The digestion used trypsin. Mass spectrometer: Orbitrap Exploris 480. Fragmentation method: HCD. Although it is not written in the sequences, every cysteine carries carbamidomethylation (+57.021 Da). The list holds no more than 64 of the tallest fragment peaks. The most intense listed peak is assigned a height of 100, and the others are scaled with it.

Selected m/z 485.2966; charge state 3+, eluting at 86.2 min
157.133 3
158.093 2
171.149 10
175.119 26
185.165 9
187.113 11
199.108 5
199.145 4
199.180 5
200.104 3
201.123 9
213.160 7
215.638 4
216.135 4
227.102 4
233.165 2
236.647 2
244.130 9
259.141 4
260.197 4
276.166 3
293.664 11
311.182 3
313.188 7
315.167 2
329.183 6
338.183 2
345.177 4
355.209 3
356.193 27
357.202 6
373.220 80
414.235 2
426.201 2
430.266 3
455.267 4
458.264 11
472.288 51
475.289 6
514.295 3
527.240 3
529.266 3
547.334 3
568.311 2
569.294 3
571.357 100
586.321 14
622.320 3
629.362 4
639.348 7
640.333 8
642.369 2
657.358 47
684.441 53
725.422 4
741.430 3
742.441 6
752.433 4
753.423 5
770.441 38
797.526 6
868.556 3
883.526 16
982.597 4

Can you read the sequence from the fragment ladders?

The neutral mass is 1452.868 Da for the 3+ precursor at m/z 485.2966.

y ladder, read from the C-terminal end, beginning with water plus a proton (19.018):
y1 175.119: +156.101 = R
y2 276.166: +101.047 = T
y3 373.220: +97.054 = P
y4 472.288: +99.068 = V
y5 571.357: +99.069 = V
y6 684.441: +113.084 = L/I
y7 797.526: +113.085 = L/I
y8 868.556: +71.030 = A
How far from the last y ion to MH+? 585.32 = a gap, not read here

b series (read from the N-terminus; start 1.007, a proton):
b2 244.130: +243.123 = a gap, perhaps D + K, or R + S
b3 345.177: +101.047 = T
b4 458.264: +113.087 = L/I
b5 586.321: +128.057 = Q
b6 657.358: +71.037 = A
b7 770.441: +113.083 = L/I
b8 883.526: +113.085 = L/I
b9 982.597: +99.071 = V

From these steps alone: [243.123]TLQALLVVPTR. Read L as L or I.

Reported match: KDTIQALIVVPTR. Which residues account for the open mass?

243.123: KD, 243.122 by calculation
Calculated mass 1452.866 Da; observed 1452.868 Da.

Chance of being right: 99%
Fragment assignments:
571.357	y5
373.220	y3
684.441	y6
472.288	y4
657.358	b6
770.441	b7
356.193	y3-17
175.119	y1
883.526	b8
586.321	b5
458.264	b4
293.664	b5^2
187.113	y3^2
171.149	int VV-28
244.130	b2
185.165	int IV-28
640.333	b6-17
213.160	int IV
313.188	int IQA
639.348	b6-18
742.441	a7
797.526	y7
329.183	b6^2
199.108	int PT
752.433	b7-18
982.597	b9
629.362	a6
227.102	b2-17
259.141	y2-17
216.135	a2
345.177	b3
199.145	int VV
868.556	y8
276.166	y2
569.294	b5-17
430.266	a4
355.209	y3-18
200.104	int QA
414.235	int TIQA
158.093	y1-17
236.647	y4^2
568.311	b5-18